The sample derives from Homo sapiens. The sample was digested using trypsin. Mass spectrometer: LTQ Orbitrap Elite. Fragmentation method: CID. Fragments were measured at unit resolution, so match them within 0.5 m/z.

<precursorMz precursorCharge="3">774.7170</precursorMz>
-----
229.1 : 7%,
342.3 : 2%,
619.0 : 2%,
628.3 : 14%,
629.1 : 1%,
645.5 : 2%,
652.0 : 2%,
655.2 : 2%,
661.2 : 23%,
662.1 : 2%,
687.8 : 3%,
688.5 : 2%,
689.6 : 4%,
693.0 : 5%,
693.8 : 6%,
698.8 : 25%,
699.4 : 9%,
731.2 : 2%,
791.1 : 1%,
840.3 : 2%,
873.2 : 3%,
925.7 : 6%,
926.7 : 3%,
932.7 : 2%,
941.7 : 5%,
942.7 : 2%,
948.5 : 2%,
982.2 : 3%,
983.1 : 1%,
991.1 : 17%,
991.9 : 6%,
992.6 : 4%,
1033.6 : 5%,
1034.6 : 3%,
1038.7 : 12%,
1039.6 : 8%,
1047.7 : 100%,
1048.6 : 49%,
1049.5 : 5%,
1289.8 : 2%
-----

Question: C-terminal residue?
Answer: Leucine or isoleucine, symbol L/I.

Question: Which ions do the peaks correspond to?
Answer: 1047.7 = b18(2+); 698.8 = b18(3+); 661.2 = b17(3+); 991.1 = b17(2+); 628.3 = b16(3+); 1038.7 = b18-18(2+); 229.1 = y2; 941.7 = b16(2+); 1033.6 = b9; 873.2 = b15(2+); 1034.6 = b9+i; 731.2 = b19(3+); 342.3 = y3; 645.5 = y11(2+); 948.5 = y8; 1289.8 = y11

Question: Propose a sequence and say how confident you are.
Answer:
* EDNREFGGKPEDEQLHVLPL (confidence 99%)

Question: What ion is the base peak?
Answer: Peak m/z 1047.7 -> b18(2+): the first 18 residues (EDNREFGGKPEDEQLHVL), charge 2+.

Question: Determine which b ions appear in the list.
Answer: b9, b15, b16, b17, b18 and b19.